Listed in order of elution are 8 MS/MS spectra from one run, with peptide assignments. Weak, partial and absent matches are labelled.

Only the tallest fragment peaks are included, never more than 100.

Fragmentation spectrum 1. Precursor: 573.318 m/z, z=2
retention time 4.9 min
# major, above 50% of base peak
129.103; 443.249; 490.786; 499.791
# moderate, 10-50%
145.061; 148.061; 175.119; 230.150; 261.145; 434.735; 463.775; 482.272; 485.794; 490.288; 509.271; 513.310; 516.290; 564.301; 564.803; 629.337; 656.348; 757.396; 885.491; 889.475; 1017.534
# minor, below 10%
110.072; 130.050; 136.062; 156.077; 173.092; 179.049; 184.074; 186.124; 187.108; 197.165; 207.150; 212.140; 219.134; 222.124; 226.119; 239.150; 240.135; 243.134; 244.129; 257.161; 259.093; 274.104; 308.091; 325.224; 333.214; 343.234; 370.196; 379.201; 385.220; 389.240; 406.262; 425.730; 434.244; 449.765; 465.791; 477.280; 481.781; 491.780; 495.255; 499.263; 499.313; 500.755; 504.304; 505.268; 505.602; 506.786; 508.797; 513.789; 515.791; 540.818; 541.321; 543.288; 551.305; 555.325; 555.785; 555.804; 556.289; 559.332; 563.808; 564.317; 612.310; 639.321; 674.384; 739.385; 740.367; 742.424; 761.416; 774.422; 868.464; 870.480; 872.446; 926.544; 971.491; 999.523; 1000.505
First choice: KQQRDTKLE
Match confidence: probable
Residues the ladder does not order: none
Fragment assignments:
148.061,y1
261.145,y2
389.240,y3
490.288,y4
761.416,y6
889.475,y7
1017.534,y8
509.271,y8++
257.161,b2
385.220,b3
541.321,b4
656.348,b5
757.396,b6
379.201,b6++
885.491,b7
443.249,b7++
499.791,b8++
130.050,y1-H2O
243.134,y2-H2O
872.446,y7-NH3
999.523,y8-H2O
1000.505,y8-NH3
500.755,y8-NH3++
239.150,b2-H2O
240.135,b2-NH3
639.321,b5-NH3
739.385,b6-H2O
740.367,b6-NH3
370.196,b6-H2O++
868.464,b7-NH3
434.244,b7-H2O++
434.735,b7-NH3++
490.786,b8-H2O++
564.317,p-H2O++
564.803,p-NH3++
212.140,internal TK-H2O
230.150,internal TK
325.224,internal TKL-H2O
343.234,internal TKL

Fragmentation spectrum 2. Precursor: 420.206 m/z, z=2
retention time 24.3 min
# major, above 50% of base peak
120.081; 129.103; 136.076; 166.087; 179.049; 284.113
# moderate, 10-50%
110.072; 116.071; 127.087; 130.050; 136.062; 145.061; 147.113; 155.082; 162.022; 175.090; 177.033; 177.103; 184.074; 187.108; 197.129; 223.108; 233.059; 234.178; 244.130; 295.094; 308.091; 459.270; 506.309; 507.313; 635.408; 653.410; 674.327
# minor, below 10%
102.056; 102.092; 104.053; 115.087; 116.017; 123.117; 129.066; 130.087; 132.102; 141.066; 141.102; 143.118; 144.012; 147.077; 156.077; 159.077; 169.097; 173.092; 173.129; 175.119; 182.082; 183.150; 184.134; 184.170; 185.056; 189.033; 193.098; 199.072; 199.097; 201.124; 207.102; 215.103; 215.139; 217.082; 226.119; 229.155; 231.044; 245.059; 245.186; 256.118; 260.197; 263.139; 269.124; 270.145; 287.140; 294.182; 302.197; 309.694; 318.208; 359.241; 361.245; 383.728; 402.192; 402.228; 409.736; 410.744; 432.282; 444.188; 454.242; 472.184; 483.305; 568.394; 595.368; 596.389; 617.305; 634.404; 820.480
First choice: KGPNGYGF
Match confidence: unlikely
Fragment assignments:
166.087,y1
223.108,y2
454.242,b5
617.305,b6
674.327,b7
169.097,b2-NH3
269.124,internal GPN
120.081,immonium F
136.076,immonium Y

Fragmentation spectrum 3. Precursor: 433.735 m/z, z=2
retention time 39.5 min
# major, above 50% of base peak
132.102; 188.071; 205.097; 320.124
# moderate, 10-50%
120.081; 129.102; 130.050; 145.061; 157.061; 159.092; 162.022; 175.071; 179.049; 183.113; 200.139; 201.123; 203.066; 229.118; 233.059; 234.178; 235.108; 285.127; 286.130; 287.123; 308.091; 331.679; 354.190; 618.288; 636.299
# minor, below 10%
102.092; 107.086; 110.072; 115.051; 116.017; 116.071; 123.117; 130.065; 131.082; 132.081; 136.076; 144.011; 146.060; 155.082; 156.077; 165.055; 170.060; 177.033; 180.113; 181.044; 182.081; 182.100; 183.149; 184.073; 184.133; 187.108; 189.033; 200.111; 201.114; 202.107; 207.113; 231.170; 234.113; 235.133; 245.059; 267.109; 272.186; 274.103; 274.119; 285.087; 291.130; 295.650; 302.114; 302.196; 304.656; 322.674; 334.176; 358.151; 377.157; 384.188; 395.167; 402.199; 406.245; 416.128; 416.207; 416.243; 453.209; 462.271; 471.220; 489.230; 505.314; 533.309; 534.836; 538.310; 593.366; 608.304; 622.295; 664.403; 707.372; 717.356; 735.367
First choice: SDAKSFVL
Match confidence: probable
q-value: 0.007; Protein match: Galectin-1 (Lgals1, P16045); Protein positions: 26-33; Residues the ladder does not order: S1-D2
Fragment assignments:
132.102,y1
231.170,y2
593.366,y5
664.403,y6
203.066,b2
274.103,b3
402.199,b4
489.230,b5
636.299,b6
735.367,b7
384.188,b4-H2O
471.220,b5-H2O
618.288,b6-H2O
717.356,b7-H2O
175.071,a2
608.304,a6
707.372,a7
334.176,internal SFV
462.271,internal KSFV
120.081,immonium F

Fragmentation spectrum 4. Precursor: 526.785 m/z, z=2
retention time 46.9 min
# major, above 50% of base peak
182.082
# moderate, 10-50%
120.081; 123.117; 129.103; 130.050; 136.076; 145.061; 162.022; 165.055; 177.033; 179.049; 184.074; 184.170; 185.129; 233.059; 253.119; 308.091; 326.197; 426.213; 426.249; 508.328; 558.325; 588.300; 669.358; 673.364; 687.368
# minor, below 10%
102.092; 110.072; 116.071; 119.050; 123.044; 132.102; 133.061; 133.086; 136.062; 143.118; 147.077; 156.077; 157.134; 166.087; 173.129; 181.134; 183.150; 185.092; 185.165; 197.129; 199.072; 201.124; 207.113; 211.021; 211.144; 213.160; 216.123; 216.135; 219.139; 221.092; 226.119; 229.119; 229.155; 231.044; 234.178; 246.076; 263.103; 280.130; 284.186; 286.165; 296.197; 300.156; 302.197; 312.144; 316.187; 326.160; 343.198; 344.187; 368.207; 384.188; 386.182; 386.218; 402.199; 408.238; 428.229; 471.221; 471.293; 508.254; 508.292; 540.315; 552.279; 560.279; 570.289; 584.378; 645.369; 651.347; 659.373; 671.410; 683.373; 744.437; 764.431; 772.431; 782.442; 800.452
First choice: (+42.01)-SSKGSVVLAY
Match confidence: probable
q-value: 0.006; Protein match: Argininosuccinate synthase (Ass1, P16460); Protein positions: 2-11; Residues the ladder does not order: S2-G4, S5-V6
Fragment assignments:
182.082,y1
253.119,y2
130.050,b1
402.199,b4
588.300,b6
687.368,b7
344.187,b7++
800.452,b8
199.072,b2-H2O
384.188,b4-H2O
471.221,b5-H2O
570.289,b6-H2O
669.358,b7-H2O
782.442,b8-H2O
659.373,a7
343.198,internal GSVV
136.076,immonium Y

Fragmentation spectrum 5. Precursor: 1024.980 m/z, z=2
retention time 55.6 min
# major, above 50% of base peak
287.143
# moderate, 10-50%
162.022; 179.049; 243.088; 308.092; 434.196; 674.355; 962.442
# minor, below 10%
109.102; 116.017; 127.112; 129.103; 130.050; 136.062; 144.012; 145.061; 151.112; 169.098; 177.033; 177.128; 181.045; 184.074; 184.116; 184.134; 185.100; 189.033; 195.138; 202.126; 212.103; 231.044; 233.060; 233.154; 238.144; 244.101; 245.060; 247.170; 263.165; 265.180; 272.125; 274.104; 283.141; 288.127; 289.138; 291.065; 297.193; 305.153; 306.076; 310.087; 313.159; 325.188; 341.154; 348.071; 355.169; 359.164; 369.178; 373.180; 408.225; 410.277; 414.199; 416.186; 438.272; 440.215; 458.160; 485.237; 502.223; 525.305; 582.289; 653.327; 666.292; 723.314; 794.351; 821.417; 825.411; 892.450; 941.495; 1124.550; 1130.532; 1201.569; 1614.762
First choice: unknown

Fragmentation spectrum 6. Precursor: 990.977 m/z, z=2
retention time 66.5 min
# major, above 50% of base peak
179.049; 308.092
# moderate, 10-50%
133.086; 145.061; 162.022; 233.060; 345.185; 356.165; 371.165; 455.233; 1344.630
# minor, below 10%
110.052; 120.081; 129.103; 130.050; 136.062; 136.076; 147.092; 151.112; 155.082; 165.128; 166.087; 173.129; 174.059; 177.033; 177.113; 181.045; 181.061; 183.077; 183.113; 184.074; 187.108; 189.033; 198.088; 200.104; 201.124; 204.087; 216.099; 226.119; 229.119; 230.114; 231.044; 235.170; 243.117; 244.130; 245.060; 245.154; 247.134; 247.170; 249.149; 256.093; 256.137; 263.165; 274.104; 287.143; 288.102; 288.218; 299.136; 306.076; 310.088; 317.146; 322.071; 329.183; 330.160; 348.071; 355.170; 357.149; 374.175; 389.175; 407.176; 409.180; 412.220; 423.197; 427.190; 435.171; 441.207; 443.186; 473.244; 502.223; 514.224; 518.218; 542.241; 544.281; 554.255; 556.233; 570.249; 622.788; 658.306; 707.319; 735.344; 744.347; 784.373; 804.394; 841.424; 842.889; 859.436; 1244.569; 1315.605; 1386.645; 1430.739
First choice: AQGQYVHTGSSGAAATQSLF
Match confidence: likely
Fragment assignments:
166.087,y1
200.104,b2
784.373,b7
1244.569,b13
622.788,b13++
1315.605,b14
658.306,b14++
1386.645,b15
744.347,b16++
183.077,b2-NH3
735.344,b16-H2O++
842.889,b18-H2O++
120.081,immonium F
136.076,immonium Y

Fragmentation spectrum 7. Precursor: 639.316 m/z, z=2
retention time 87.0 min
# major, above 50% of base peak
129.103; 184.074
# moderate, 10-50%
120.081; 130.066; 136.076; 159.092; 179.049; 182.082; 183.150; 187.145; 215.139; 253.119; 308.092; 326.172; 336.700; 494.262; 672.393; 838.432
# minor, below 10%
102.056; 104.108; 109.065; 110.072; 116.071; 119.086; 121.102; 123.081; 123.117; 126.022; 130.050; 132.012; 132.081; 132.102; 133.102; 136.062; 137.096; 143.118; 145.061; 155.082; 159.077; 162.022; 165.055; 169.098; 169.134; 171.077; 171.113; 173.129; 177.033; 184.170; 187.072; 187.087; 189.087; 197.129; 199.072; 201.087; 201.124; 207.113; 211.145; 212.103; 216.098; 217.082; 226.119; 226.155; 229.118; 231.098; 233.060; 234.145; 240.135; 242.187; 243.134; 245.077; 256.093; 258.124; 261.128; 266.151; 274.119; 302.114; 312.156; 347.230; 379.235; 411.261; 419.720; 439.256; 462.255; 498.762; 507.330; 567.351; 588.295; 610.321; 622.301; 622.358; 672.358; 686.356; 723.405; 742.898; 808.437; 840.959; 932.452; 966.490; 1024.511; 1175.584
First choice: unknown
Several fragments fit a peptide of similar m/z: SEKPPAIDWAY (2+, m/z 638.81): y1 182.082, b2 217.082, y2 253.119, b6 610.321, b7 723.405, b8 838.432, y8 932.452, b9 1024.511

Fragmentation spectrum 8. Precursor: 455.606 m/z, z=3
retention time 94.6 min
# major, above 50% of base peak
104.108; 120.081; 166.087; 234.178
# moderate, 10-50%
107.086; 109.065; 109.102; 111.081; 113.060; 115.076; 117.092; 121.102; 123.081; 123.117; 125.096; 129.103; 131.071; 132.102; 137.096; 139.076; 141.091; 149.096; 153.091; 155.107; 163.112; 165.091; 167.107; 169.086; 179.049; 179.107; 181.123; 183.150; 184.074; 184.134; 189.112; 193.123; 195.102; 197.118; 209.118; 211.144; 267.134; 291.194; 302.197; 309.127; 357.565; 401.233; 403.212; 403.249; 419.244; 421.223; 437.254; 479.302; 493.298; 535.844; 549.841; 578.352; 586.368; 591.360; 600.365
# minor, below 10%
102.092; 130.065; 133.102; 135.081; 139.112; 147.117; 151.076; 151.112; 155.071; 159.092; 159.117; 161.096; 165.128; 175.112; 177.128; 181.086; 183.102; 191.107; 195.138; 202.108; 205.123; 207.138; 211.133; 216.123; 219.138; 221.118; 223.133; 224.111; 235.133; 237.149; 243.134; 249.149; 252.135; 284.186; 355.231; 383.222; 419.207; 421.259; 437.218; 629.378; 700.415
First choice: RSGKSIRTVLTF
Match confidence: likely
Fragment assignments:
166.087,y1
267.134,y2
629.378,b6
493.298,b9++
549.841,b10++
600.365,b11++
591.360,b11-H2O++
120.081,immonium F

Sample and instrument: Organism(s): Mus musculus. No digest: the peptides were measured without adding a protease. Which fragmentation method? HCD.